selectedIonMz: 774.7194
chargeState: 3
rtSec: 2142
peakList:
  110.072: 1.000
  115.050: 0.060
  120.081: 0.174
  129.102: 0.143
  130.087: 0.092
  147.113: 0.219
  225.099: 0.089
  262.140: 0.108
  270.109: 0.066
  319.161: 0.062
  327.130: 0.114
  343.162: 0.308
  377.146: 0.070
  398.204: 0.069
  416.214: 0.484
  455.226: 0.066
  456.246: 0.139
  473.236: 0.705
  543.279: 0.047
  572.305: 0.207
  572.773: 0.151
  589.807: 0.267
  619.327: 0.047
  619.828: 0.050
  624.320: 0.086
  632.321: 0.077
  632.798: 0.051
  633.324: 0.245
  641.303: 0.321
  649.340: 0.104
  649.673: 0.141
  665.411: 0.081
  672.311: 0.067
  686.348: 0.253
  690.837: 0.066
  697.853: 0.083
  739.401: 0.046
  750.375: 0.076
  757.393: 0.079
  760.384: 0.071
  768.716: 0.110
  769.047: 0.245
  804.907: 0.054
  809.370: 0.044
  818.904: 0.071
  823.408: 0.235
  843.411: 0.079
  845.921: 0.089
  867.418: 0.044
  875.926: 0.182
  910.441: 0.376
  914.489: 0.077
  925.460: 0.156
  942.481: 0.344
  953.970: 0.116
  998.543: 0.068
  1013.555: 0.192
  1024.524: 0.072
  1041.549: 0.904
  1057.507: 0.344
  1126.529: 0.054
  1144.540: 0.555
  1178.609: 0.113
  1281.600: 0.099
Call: (carb)-AFDVRPGGVVHSFSHNVGPGDK (99%)
Formula: C102H152N32O31; Theoretical neutral mass: 2321.1301 Da; Source protein: Myeloid-derived growth factor (MYDGF, Q969H8); Position in protein: 39-60; Organism: Homo sapiens; Precursor neutral mass: 2321.136 Da
Peak assignments:
147.113: y1
262.140: y2
319.161: y3
416.214: y4
473.236: y5
572.305: y6
686.348: y7
823.408: y8
910.441: y9
1057.507: y10
1144.540: y11
572.773: y11++
1281.600: y12
641.303: y12++
690.837: y13++
845.921: y17++
649.340: y19+++
115.050: b1
377.146: b3
632.321: b5
843.411: b8
942.481: b9
1041.549: b10
1178.609: b11
589.807: b11++
633.324: b12++
750.375: b14++
818.904: b15++
875.926: b16++
925.460: b17++
953.970: b18++
129.102: y1-H2O
130.087: y1-NH3
398.204: y4-H2O
455.226: y5-H2O
1126.529: y11-H2O
1024.524: b10-NH3
624.320: b12-H2O++
697.853: b13-H2O++
867.418: b16-NH3++
914.489: a9
1013.555: a10
768.716: prec-H2O+++
769.047: prec-NH3+++
225.099: HS internal
270.109: PGD internal
327.130: GPGD internal
110.072: imm. H
120.081: imm. F
649.673: y19+++ isotope

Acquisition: Sample origin: Homo sapiens. Recorded for this sample: clinical group: histologically normal; time: adult; material: monocytes; extract: basic reversed-phase peptide fractionation; method: basic reversed-phase fractionation, LTQ Orbitrap Velos; fraction: 21. Acquired with HCD fragmentation.